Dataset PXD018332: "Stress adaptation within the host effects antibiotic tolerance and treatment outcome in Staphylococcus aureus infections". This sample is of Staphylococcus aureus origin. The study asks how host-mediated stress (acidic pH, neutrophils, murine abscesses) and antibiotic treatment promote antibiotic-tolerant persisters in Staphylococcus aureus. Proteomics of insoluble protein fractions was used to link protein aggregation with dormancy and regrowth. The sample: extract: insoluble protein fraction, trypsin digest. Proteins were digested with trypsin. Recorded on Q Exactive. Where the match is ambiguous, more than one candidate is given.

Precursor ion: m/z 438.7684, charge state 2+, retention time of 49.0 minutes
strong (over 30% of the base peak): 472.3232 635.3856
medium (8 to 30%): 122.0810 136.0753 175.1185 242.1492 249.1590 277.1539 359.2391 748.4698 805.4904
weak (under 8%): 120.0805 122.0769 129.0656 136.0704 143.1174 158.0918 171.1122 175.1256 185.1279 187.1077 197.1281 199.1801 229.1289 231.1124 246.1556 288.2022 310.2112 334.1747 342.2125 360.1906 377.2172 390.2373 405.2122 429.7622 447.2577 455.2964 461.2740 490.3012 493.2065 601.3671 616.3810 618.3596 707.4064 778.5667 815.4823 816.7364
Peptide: AGLYLIAR
Confidence: 99%
Monoisotopic mass: 875.5229 Da; Bonds covered: 7 of 7; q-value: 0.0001; Observed mass: 875.522 Da; Order taken from the database: none
Annotated peaks:
m/z 129.0656: b2
m/z 136.0753: imm(Y)
m/z 143.1174: internal GL-CO
m/z 158.0918: y1-NH3
m/z 171.1122: internal GL
m/z 175.1185: y1
m/z 185.1279: internal IA
m/z 229.1289: y2-NH3
m/z 242.1492: b3
m/z 246.1556: y2
m/z 249.1590: internal LY-CO
m/z 277.1539: internal LY
m/z 334.1747: internal GLY
m/z 342.2125: y3-NH3
m/z 359.2391: y3
m/z 377.2172: a4
m/z 390.2373: internal LYL
m/z 405.2122: b4
m/z 429.7622: p-H2O 2+
m/z 447.2577: internal GLYL
m/z 455.2964: y4-NH3
m/z 461.2740: internal YLIA
m/z 472.3232: y4
m/z 618.3596: y5-NH3
m/z 635.3856: y5
m/z 748.4698: y6
m/z 805.4904: y7